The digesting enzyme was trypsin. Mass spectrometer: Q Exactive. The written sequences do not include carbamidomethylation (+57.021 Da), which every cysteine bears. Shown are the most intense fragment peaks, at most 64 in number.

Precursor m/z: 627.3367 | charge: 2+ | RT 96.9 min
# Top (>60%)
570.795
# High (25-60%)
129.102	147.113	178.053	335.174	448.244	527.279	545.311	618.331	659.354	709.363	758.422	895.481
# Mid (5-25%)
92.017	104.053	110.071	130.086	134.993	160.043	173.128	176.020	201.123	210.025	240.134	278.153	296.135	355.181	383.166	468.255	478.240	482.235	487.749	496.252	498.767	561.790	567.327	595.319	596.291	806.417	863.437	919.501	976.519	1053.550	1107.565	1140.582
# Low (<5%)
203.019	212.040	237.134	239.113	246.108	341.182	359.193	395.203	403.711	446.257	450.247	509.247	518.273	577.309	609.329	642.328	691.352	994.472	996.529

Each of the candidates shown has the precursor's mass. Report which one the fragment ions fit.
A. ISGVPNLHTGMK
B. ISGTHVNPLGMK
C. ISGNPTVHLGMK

Answer B: ISGTHVNPLGMK. In terms of matched b and y ions, the counts are 13 for A, 25 for B and 15 for C.

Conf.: 99%
Annotation: 104.053 (M immonium); 110.071 (H immonium); 129.102 (y1-H2O); 130.086 (y1-NH3); 147.113 (y1); 173.128 (a2); 201.123 (b2); 237.134 (internal HV); 239.113 (internal TH); 240.134 (b3-H2O); 246.108 (internal SGT); 278.153 (y2); 296.135 (internal GTH); 335.174 (y3); 341.182 (b4-H2O); 355.181 (b7^2); 359.193 (b4); 383.166 (internal SGTH); 395.203 (internal GTHV); 403.711 (b8^2); 448.244 (y8^2); 468.255 (a5); 478.240 (b5-H2O); 496.252 (b5); 498.767 (y9^2); 518.273 (y10-H2O^2); 527.279 (y10^2); 545.311 (y5); 561.790 (y11-H2O^2); 567.327 (a6); 570.795 (y11^2); 577.309 (b6-H2O); 595.319 (b6); 618.331 (precursor-H2O^2); 642.328 (y6-NH3); 659.354 (y6); 691.352 (b7-H2O); 709.363 (b7); 758.422 (y7); 806.417 (b8); 895.481 (y8); 919.501 (b9); 976.519 (b10); 996.529 (y9); 1053.550 (y10); 1107.565 (b11); 1140.582 (y11)